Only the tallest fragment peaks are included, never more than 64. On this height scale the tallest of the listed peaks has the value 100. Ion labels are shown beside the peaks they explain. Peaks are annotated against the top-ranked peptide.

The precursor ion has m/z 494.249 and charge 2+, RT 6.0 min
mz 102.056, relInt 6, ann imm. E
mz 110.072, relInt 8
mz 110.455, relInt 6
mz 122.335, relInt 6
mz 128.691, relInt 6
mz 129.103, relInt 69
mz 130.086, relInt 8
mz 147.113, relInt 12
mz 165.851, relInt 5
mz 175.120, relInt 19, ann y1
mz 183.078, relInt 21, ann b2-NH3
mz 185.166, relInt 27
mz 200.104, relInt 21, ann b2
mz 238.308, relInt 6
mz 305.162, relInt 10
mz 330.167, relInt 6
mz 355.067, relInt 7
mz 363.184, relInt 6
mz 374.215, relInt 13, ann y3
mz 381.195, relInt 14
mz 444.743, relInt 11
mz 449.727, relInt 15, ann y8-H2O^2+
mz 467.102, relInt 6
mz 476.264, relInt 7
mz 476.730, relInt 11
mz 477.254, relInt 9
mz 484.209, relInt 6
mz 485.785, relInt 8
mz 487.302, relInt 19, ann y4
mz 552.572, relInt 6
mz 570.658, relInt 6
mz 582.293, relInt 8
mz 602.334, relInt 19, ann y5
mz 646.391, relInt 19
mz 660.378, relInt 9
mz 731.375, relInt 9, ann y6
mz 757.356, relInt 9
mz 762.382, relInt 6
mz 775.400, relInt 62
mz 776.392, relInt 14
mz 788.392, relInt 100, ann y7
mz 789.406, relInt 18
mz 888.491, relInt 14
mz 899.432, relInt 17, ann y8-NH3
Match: AQGEDIQAR
Chance of being right: 99%
PTMs: none
Formula: C39H66N14O16
Calculated mass: 986.4781 Da
Intensity explained: 38%
Protein match: UPF0297 protein DEACI_1494 (DEACI_1494, A0A8S0WG36)
Residues: 12-20
Taxon: Acididesulfobacillus acetoxydans
Neutral mass: 986.483 Da

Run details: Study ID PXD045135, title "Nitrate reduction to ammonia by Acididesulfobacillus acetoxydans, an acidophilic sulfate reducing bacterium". Sample species: Acididesulfobacillus acetoxydans. Sample details: strain: DSM 29876; material: cells; medium: anoxic basal medium with glycerol and yeast extract; time: mid-exponential phase; treatment: sulfate as electron acceptor (20 mM sulfate). The sample was digested using trypsin. Mass spectrometer: Orbitrap Exploris 480. Fragmentation method: HCD.